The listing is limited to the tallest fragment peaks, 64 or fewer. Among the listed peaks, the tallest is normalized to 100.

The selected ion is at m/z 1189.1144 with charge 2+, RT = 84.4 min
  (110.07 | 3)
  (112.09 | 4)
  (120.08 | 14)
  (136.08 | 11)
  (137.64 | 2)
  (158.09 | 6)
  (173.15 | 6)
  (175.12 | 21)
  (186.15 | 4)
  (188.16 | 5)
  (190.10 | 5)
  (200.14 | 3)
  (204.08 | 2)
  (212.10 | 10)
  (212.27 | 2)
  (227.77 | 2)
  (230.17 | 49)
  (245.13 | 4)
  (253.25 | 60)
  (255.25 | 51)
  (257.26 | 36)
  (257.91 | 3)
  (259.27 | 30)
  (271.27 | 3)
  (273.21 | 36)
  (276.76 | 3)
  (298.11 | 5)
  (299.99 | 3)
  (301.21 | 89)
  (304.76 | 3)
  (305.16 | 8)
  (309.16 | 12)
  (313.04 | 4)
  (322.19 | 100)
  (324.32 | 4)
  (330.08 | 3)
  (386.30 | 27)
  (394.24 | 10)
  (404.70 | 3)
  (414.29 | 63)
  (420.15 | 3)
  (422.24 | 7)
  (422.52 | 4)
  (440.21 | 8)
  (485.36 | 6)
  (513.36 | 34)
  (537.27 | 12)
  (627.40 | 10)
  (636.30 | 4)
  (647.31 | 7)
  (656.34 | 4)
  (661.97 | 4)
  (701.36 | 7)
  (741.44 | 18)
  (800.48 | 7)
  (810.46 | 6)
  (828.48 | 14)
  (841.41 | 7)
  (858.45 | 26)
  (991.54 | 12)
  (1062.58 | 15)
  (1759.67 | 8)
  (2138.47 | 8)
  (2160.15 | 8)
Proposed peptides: {"[TMT6plex]-AIVNNSYAYFFPPNIDFR": "99%"}
Mass error: +1.6 ppm; Share of listed intensity explained: 68%; Backbone bonds with an ion: 11 of 17; Taxon: Pisum sativum; Neutral mass: 2376.214 Da; Stretches of unproven order: Y9-F11, P12-D16
Fragment assignments: imm(R-NH3) = 112.09; imm(F) = 120.08; imm(Y) = 136.08; y1-NH3 = 158.09; y1 = 175.12; int PN = 212.10; tag ion = 230.17; int FP = 245.13; a1 = 273.21; b1 = 301.21; y2-NH3 = 305.16; int PPN = 309.16; y2 = 322.19; a2 = 386.30; b2 = 414.29; int PPNI = 422.24; int PNID = 440.21; a3 = 485.36; b3 = 513.36; int PPNID = 537.27; b4 = 627.40; y5-NH3 = 647.31; b5 = 741.44; a6 = 800.48; b6-H2O = 810.46; b6 = 828.48; y7-NH3 = 841.41; y7 = 858.45; b7 = 991.54; b8 = 1062.58

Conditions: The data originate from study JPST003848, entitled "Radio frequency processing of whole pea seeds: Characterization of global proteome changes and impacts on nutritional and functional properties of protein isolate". This one is from Lathyrus oleraceus subsp. oleraceus. The sample: material: seed protein isolate. Digestion enzyme: trypsin. Recorded on Q Exactive.